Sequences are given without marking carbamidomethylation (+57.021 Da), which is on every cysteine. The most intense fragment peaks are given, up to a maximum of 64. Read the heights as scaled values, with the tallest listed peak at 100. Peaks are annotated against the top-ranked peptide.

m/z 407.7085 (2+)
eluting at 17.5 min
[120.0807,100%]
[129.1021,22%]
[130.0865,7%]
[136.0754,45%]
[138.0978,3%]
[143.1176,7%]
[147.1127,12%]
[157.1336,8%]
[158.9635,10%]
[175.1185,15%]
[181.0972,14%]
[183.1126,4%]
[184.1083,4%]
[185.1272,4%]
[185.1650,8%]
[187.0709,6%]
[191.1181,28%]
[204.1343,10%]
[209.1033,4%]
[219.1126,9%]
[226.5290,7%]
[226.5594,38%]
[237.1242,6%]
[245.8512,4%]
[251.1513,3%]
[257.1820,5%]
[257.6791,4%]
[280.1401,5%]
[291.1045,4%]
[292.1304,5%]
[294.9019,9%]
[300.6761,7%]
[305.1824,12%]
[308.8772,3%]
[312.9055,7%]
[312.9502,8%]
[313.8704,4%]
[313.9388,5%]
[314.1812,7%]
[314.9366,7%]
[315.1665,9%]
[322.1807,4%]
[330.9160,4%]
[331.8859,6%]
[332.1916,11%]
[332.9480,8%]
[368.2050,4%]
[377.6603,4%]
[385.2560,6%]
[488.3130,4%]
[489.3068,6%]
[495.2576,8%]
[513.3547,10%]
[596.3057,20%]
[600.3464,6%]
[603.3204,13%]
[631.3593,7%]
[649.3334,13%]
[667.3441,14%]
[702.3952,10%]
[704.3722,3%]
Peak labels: 120.0807 is Imm-F | 129.1021 is y1-H2O | 130.0865 is y1-NH3 | 136.0754 is Imm-Y | 147.1127 is y1 | 191.1181 is a2 | 204.1343 is y2 | 219.1126 is b2 | 292.1304 is int. YQ | 314.1812 is y3-H2O | 315.1665 is y3-NH3 | 332.1916 is y3 | 495.2576 is y4 | 596.3057 is y5 | 649.3334 is y6-H2O | 667.3441 is y6
Likeliest peptide: FATYQGK
Est. probability: 0.99
Modifications: none | Theoretical neutral mass: 813.4021 Da | Mass error: +0.4 ppm | Matched intensity: 50% | Bonds covered: 6 of 6 | Precursor neutral mass: 813.402 Da | Residues whose order the peaks leave open: none

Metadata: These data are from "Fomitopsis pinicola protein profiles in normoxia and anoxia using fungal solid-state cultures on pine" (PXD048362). The sample comes from Fomitopsis pinicola. Proteolysis was carried out with trypsin. Acquisition was done on Orbitrap Exploris 480.